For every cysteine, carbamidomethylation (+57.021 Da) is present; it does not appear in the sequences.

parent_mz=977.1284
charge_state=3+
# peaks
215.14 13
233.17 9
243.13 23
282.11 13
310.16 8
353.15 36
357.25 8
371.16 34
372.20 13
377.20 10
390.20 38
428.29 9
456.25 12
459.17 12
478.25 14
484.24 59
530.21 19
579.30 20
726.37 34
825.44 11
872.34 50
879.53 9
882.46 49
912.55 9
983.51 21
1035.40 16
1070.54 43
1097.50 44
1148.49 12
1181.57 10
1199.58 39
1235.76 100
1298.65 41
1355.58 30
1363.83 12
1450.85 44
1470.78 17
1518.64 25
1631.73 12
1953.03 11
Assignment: DPSAIPWS(fo)ETGADYIVESTGVFTTTEK
How sure: 0.55
Could also be: DPSAIPWSET(fo)GADYIVESTGVFTTTEK (0.30); another sequence or form (0.15)
Protein match: Glyceraldehyde-3-phosphate dehydrogenase (GPD, Q8WZN0)
Protein positions: 80-106
Neutral mass: 2928.363 Da
Interpreted peaks for the first candidate: {"b5": 484.24, "y8": 882.46, "y10": 1070.54, "y12": 1298.65, "y11": 1199.58, "b4-H2O": 353.15, "y6": 726.37, "b4": 371.16, "b13": 1355.58, "b14": 1518.64, "y9": 983.51, "y5": 579.30, "y4": 478.25, "b3-H2O": 282.11, "a5": 456.25, "b15": 1631.73, "y7": 825.44, "y11-H2O": 1181.57, "y3": 377.20}

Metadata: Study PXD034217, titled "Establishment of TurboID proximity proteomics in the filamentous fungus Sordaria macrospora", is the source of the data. Organism of origin: Sordaria macrospora. Sample details: material: mycelium; medium: Sordaria Westergaard's medium with 50 nM biotin and 40 mg/L arginine; time: 4 days growth; treatment: biotin boost 10 µM, 30 min; extract: biotin affinity purification (Strep-Tactin). The protease here was trypsin. MS/MS acquired on Q Exactive HF. Charge deconvolution was applied to those fragments whose charge was readable.